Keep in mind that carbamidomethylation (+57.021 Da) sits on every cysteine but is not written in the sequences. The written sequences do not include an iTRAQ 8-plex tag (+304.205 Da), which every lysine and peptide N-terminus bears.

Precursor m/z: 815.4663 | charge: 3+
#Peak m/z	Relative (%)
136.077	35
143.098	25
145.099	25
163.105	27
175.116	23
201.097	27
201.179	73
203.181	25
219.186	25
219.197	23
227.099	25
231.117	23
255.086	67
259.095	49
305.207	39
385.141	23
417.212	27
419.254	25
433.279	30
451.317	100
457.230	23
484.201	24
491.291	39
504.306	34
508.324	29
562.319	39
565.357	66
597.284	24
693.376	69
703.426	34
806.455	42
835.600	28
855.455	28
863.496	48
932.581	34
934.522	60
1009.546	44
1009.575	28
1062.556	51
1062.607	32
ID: WAMLGAAGFIIPEAFNK
Assignment confidence: near certain, 99%
Other possibilities: -
PTMs: only the fixed ones | Elemental formula: C102[13C]14H178N26[15N]2O27S | Calculated monoisotopic mass: 2443.3547 Da | Neutral mass: 2443.377 Da | Residues the ladder does not order: G5-A6, A7-G8, F9-I11, P12-F15
Fragment matches: y1 (451.317); b3 (693.376); y2 (565.357); b6 (934.522); b8 (1062.556); b4 (806.455); b1 (491.291); b2 (562.319); y6 (1009.575)

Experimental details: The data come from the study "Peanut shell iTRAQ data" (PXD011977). Organism(s): Arachis hypogaea. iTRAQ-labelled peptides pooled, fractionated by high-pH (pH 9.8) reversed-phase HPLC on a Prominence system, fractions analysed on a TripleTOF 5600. Recorded for this sample: run type: fraction series; material: shell; extract: high-pH reversed-phase peptide fraction; itraq channels: mixed treatment conditions. Enzyme used for proteolysis: trypsin. Instrument for these spectra: TripleTOF 5600.